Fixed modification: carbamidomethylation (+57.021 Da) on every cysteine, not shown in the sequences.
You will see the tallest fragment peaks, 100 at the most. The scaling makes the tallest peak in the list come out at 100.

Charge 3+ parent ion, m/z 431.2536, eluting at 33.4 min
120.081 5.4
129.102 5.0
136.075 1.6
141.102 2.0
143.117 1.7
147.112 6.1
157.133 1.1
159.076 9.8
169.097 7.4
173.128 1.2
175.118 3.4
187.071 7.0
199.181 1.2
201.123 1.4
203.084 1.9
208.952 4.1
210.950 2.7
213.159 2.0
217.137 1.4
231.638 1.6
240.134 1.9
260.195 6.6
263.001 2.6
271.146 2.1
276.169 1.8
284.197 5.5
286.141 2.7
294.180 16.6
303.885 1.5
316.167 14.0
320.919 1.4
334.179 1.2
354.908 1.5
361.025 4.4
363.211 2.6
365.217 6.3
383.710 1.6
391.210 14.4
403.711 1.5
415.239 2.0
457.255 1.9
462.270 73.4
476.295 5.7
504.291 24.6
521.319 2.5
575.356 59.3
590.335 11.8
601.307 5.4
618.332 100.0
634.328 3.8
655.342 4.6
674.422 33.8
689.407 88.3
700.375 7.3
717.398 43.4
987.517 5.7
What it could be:
#1 RYALNVIPAFK, 99%
Modified residues: none
Molecular formula: C62H98N16O14
Calculated monoisotopic mass: 1290.7448 Da
Precursor mass error: -4.5 ppm
Intensity explained: 85%
Cleavages seen: 8 of 10
Measured neutral mass: 1290.739 Da
Residues the ladder does not order: R1-A3
Annotation:
147.112 → y1
294.180 → y2
365.217 → y3
462.270 → y4
231.638 → y4++
575.356 → y5
674.422 → y6
391.210 → b3
504.291 → b4
618.332 → b5
717.398 → b6
129.102 → y1-H2O
276.169 → y2-H2O
601.307 → b5-NH3
700.375 → b6-NH3
363.211 → a3
476.295 → a4
590.335 → a5
689.407 → a6
141.102 → internal-PA-CO
169.097 → internal-PA
213.159 → internal-VI
316.167 → internal-PAF
120.081 → immonium F
136.075 → immonium Y

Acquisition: organism=Polytomella sp. SAG 198.80. The sample: strain: SAG 198.80; material: cells; medium: HBP medium with butyrate (1 gC/L); time: exponential growth phase. The proteins were cleaved with trypsin. Instrument = Q Exactive HF.